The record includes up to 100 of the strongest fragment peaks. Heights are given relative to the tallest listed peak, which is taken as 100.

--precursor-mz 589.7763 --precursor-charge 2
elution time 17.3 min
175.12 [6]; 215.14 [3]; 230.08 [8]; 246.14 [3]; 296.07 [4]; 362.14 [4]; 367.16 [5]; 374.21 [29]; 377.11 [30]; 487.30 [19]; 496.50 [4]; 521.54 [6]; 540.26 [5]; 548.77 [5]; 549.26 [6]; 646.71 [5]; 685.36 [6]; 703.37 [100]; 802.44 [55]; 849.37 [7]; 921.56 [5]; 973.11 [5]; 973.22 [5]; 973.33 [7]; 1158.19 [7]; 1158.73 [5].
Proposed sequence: DNM(+15.99)VDTIAQR (0.99)
Monoisotopic mass: 1177.5397 Da | Intensity explained: 76% | Backbone bonds with an ion: 6 of 9 | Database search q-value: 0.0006
Annotation:
m/z 175.12: y1
m/z 374.21: y3
m/z 487.30: y4
m/z 703.37: y6
m/z 802.44: y7
m/z 230.08: b2
m/z 377.11: b3
m/z 685.36: y6-18
m/z 215.14: internal TI
m/z 362.14: internal M(+15.99)VD

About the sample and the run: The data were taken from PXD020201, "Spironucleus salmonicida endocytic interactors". Sample origin: Spironucleus salmonicida. Recorded for this sample: extract: native anti-HA co-immunoprecipitation eluate. Cleavage enzyme: trypsin. The instrument in this experiment was Orbitrap Fusion Lumos.